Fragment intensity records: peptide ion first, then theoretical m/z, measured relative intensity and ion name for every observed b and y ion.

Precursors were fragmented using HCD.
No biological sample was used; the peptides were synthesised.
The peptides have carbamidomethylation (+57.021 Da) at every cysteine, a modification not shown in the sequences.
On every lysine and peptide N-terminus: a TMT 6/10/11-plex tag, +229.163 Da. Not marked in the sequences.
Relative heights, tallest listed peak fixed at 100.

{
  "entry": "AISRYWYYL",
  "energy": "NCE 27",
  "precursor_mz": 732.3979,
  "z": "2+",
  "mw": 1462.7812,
  "ions": {"295.17": [30, "y(2)"], "301.21": [21, "b(1)"], "329.22": [8, "b(4)++"], "410.75": [7, "b(5)++"], "414.29": [11, "b(2)"], "503.79": [9, "b(6)++"], "585.32": [43, "b(7)++"], "657.42": [7, "b(4)"], "666.85": [100, "b(8)++"], "1006.57": [10, "b(6)"], "1050.50": [8, "y(7)"], "1163.59": [14, "y(8)"], "1169.63": [10, "b(7)"]}
}

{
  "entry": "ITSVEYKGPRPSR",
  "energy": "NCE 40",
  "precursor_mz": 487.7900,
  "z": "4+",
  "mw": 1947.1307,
  "ions": {"175.12": [71, "y(1)"], "180.11": [2, "y(3)++"], "258.16": [2, "y(4)++"], "262.15": [4, "y(2)"], "306.68": [5, "y(5)++"], "335.19": [8, "y(6)++"], "342.88": [3, "y(7)+++"], "343.25": [39, "b(1)"], "359.20": [56, "y(3)"], "397.24": [42, "y(8)+++"], "440.25": [3, "y(9)+++"], "444.30": [34, "b(2)"], "473.28": [8, "y(10)+++"], "502.29": [8, "y(11)+++"], "513.82": [2, "y(7)++"], "515.30": [1, "y(4)"], "530.65": [6, "b(10)+++"], "531.33": [100, "b(3)"], "535.97": [38, "y(12)+++"], "592.01": [16, "b(12)+++"], "630.40": [45, "b(4)"], "640.39": [12, "b(7)++"], "659.88": [9, "y(9)++"], "668.90": [8, "b(8)++"], "669.38": [10, "y(6)"], "709.41": [6, "y(10)++"], "752.93": [13, "y(11)++"], "759.45": [57, "b(5)"], "803.45": [39, "y(12)++"], "922.51": [7, "b(6)"]}
}

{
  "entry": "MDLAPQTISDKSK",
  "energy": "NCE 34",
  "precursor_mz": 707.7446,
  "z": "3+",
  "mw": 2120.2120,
  "ions": {"361.21": [17, "b(1)"], "376.28": [12, "y(1)"], "410.79": [83, "y(3)++"], "463.31": [12, "y(2)"], "468.30": [8, "y(4)++"], "476.24": [71, "b(2)"], "511.82": [17, "y(5)++"], "568.36": [8, "y(6)++"], "589.32": [38, "b(3)"], "618.88": [8, "y(7)++"], "660.36": [83, "b(4)"], "731.44": [100, "y(9)++"], "766.96": [21, "y(10)++"], "820.57": [8, "y(3)"], "823.50": [21, "y(11)++"], "829.96": [4, "b(11)++"], "881.01": [8, "y(12)++"], "885.47": [4, "b(6)"], "986.52": [4, "b(7)"], "1022.62": [17, "y(5)"], "1301.66": [8, "b(10)"]}
}

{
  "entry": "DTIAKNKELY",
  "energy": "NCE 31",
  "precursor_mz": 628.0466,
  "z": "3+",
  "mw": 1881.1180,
  "ions": {"345.20": [63, "b(1)"], "446.24": [18, "b(2)"], "494.32": [27, "b(5)++"], "551.34": [20, "b(6)++"], "559.33": [26, "b(3)"], "626.89": [24, "y(6)++"], "630.37": [22, "b(4)"], "662.41": [41, "y(7)++"], "718.95": [29, "y(8)++"], "769.47": [100, "y(9)++"], "781.47": [29, "y(4)"], "794.49": [6, "b(8)++"], "895.51": [18, "y(5)"]}
}

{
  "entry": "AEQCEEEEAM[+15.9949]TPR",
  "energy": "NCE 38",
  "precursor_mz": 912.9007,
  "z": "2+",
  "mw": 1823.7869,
  "ions": {"175.12": [18, "y(1)"], "272.17": [100, "y(2)"], "301.21": [61, "b(1)"], "373.22": [26, "y(3)"], "430.25": [75, "b(2)"], "558.31": [45, "b(3)"], "591.29": [13, "y(5)"], "718.34": [28, "b(4)"], "720.33": [7, "y(6)"], "847.38": [46, "b(5)"], "849.38": [6, "y(7)"], "976.42": [42, "b(6)"], "978.42": [4, "y(8)"], "1105.47": [39, "b(7)"], "1107.46": [3, "y(9)"], "1234.51": [38, "b(8)"], "1267.49": [2, "y(10)"], "1305.55": [22, "b(9)"], "1395.55": [3, "y(11)"]}
}